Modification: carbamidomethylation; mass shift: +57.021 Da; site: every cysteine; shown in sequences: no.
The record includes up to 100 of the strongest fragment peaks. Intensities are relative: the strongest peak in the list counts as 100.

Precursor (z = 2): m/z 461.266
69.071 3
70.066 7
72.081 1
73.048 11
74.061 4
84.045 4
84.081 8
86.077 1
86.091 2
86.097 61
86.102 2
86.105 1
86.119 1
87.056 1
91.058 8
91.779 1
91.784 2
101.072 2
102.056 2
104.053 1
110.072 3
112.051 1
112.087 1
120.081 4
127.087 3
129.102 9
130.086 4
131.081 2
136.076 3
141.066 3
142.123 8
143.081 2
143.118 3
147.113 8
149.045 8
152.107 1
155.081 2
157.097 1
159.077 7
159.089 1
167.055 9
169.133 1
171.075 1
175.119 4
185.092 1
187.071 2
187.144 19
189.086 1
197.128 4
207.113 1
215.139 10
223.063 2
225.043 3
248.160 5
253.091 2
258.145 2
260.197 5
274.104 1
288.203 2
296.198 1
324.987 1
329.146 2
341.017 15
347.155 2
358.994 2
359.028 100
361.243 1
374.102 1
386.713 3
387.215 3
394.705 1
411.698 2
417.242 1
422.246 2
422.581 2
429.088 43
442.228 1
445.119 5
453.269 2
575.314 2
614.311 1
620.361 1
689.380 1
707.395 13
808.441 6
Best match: ITSSATITK
Reliability: 0.99
Lower-ranked matches: none
Chemical formula: C39H72N10O15
Cleavages seen: 6 of 8
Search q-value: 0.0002
Protein match: Keratin, type II cytoskeletal 4 (Krt4, P07744)
Position in protein: 513-521
Measured neutral mass: 920.517 Da
Residues the ladder does not order: S4-T6
Identified fragments: 147.113 = y1 | 248.160 = y2 | 361.243 = y3 | 620.361 = y6 | 707.395 = y7 | 808.441 = y8 | 215.139 = b2 | 129.102 = y1-H2O | 130.086 = y1-NH3 | 689.380 = y7-H2O | 197.128 = b2-H2O | 442.228 = b5-H2O | 187.144 = a2 | 347.155 = int(TSSA) | 74.061 = immonium T | 84.081 = immonium K-NH3 | 86.097 = immonium L/I

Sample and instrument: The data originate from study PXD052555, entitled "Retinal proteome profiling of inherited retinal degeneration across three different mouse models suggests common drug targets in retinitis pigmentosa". The biological source of the sample is Mus musculus. The sample: material: retina; genotype: Pde6b rd10 homozygous; health: retinitis pigmentosa model; time: postnatal day 38; setting: dark rearing to postnatal day 28, then cyclic light rearing for 9 days; sex: female. Proteins were cut into peptides with trypsin. For these measurements the instrument was Q Exactive and fragmentation was done by HCD.